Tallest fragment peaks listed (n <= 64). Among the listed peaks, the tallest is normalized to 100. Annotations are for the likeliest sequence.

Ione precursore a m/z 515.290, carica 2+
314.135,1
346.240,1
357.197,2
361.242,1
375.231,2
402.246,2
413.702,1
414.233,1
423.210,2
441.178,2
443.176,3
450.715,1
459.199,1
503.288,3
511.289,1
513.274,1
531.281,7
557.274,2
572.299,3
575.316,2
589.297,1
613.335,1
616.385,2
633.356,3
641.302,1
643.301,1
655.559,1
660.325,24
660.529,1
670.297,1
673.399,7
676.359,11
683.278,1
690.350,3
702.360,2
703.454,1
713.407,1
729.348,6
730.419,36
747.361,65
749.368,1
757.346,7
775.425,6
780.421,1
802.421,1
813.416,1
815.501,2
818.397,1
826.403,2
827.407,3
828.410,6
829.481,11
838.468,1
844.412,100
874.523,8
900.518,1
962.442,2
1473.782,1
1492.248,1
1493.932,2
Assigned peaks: 375.23 y3 +TVR | 503.29 y4 +Q | 673.40 y6 +GL | 730.42 y7 +G | 829.48 y8 +V | 900.52 y9 +A | 357.20 y7-NH3²⁺
Plausible peptides:
1. EAVGGLQTVR (99%)
Modified residues: none | Chemical formula: C43H76N14O15 | Monoisotopic mass: 1028.5615 Da | Intensity explained: 16% | Bonds covered: 6 of 9 | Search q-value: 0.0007 | Protein's organism: Homo sapiens | Precursor neutral mass: 1028.565 Da | Order taken from the database: G5-L6, T8-R10
Looks chimeric with: ALPSEELNR (2+), giving 531.28 y4 | 660.33 y5 | 747.36 y6 | 844.41 y7

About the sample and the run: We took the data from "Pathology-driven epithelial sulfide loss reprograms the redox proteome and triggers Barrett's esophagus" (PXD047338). The sample derives from Homo sapiens. The sample: material: esophageal biopsy. Peptides were generated by digestion with trypsin. Source instrument: timsTOF Pro 2.